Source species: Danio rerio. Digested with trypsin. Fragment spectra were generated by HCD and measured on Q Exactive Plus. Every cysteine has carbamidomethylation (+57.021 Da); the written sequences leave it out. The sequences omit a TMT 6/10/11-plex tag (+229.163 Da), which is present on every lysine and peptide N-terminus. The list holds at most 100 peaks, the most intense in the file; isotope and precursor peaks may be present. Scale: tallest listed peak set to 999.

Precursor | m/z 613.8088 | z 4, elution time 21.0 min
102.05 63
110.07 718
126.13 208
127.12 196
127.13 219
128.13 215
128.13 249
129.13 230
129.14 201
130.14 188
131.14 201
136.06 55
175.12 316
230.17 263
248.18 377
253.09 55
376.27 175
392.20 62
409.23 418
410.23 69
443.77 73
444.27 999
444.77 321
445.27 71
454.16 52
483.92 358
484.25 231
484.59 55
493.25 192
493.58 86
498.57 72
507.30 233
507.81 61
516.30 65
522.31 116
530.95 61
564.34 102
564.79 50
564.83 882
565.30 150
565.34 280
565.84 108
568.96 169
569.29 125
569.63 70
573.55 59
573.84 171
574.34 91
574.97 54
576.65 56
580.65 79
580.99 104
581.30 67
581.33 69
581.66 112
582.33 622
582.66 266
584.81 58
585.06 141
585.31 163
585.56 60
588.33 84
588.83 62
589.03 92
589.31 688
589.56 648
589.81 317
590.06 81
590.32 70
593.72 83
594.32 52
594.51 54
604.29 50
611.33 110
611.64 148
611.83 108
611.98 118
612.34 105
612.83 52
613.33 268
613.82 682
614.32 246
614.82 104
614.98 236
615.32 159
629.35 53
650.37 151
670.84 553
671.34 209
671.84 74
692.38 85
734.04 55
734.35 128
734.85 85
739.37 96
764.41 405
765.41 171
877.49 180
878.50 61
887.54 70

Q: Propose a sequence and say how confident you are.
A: KNADPGS(+79.97)DDHLNQIPHR, 0.99

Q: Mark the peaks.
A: 110.07 is imm H | 126.13 is tag reporter | 127.12 is tag reporter | 127.13 is tag reporter | 128.13 is tag reporter | 128.13 is tag reporter | 129.13 is tag reporter | 129.14 is tag reporter | 130.14 is tag reporter | 131.14 is tag reporter | 175.12 is y1 | 230.17 is tag ion | 392.20 is y3-NH3 | 409.23 is y3 | 410.23 is y3 M+1 | 444.27 is b4 2+ | 444.77 is b4 2+ M+1 | 445.27 is b4 2+ M+2 | 493.25 is int(HLNQ) | 522.31 is y4 | 565.30 is y9 2+ | 589.31 is precursor-H3PO4 4+ | 589.56 is precursor-H3PO4 4+ M+1 | 589.81 is precursor-H3PO4 4+ M+2 | 590.06 is precursor-H3PO4 4+ M+3 | 650.37 is y5 | 670.84 is b9-H3PO4 2+ | 671.34 is b9-H3PO4 2+ M+1 | 671.84 is b9-H3PO4 2+ M+2 | 734.35 is y13-H3PO4 2+ | 734.85 is y13-H3PO4 2+ M+1 | 739.37 is b10-H3PO4 2+ | 764.41 is y6 | 765.41 is y6 M+1 | 877.49 is y7 | 878.50 is y7 M+1 | 887.54 is b4

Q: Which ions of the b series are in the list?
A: b4.

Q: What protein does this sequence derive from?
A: Coiled-coil domain-containing protein 137 (ccdc137, Q08C68), residues 22 to 38.

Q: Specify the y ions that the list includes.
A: y1, y3, y4, y5, y6, y7 and y9.